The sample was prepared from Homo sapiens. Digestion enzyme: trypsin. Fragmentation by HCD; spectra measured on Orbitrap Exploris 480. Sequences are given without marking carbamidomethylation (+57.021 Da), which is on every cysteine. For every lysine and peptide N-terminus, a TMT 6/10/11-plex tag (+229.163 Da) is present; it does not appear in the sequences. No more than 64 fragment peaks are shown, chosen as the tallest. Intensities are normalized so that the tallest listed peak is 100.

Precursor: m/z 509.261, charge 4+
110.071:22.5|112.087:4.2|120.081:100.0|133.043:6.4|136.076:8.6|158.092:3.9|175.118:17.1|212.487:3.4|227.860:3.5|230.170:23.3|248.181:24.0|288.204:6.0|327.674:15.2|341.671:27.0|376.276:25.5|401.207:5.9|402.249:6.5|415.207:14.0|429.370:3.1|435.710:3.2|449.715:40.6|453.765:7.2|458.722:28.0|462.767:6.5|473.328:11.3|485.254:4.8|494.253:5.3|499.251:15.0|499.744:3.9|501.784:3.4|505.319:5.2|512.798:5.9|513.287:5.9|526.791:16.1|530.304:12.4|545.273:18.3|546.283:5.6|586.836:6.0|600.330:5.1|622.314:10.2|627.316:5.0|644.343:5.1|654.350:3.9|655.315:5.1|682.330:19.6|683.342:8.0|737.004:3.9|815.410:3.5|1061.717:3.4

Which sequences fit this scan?
* AEDHFSVIDFNQNIR	0.99

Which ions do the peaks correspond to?
y_1 = 175.12; y_2 = 288.20; y_3 = 402.25; y_4 = 530.30; y_5 = 644.34; b_3 = 545.27; b_4 = 682.33; b_4++ = 341.67; b_5++ = 415.21; b_6++ = 458.72; b_9++ = 622.31; y_1-NH3 = 158.09; y_4-NH3 = 513.29; y_5-NH3 = 627.32; b_6-H2O++ = 449.72; b_7-H2O++ = 499.25; imm. H = 110.07; imm. R-NH3 = 112.09; imm. F = 120.08; cleaved tag = 230.17

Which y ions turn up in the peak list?
y1, y2, y3, y4 and y5.